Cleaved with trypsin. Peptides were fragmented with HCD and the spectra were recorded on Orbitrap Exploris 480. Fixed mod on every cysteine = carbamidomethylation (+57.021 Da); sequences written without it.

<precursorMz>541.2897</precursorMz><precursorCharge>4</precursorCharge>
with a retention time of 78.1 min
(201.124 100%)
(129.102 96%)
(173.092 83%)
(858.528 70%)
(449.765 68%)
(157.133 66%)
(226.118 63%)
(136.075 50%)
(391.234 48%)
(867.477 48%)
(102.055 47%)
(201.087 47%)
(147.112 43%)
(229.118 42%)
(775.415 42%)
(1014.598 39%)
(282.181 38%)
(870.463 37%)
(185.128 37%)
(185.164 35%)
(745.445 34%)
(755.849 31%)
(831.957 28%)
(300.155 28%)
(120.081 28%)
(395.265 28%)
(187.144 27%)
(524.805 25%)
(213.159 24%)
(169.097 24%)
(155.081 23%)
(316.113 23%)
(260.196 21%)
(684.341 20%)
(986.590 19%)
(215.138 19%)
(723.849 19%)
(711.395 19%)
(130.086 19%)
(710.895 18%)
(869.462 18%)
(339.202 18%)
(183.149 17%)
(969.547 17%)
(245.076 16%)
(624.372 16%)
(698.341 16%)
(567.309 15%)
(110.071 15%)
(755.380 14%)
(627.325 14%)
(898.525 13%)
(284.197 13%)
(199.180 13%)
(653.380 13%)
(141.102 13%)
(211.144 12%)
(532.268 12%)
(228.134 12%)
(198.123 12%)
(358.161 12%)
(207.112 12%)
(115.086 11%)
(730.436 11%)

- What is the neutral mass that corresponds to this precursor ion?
  2161.130 Da, found by subtracting 1.00728 from the m/z and multiplying the difference by 4.

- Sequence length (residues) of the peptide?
  A total of 19 residues.

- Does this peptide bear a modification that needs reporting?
  The answer is no.

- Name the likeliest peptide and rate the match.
  AEDIALEDYKPGDKLIPFK (confidence 99%)

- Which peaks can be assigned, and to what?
  129.10 [y1-H2O]; 173.09 [a2]; 136.08 [imm(Y)]; 391.23 [y3]; 867.48 [y15(2+)]; 102.06 [imm(E)]; 201.09 [b2]; 147.11 [y1]; 775.42 [y13(2+)]; 1014.60 [y9]; 831.96 [y14(2+)]; 300.16 [int. DIA]; 120.08 [imm(F)]; 316.11 [b3]; 711.40 [y12(2+)+i]; 130.09 [y1-NH3]; 710.90 [y12(2+)]; 624.37 [int. PGDKLI]; 653.38 [y11(2+)]; 358.16 [int. EDI]

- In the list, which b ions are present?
  b2 and b3.

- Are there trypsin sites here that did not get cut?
  Cleavage was missed after K14, for a total of 1.

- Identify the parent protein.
  Isoleucine--tRNA ligase (ileS, A0A6N2TT18, Bacteroides intestinalis), residues 286 to 304.

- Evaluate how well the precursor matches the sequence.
  The calculated m/z comes out at 541.2899, for an error of -0.5 ppm.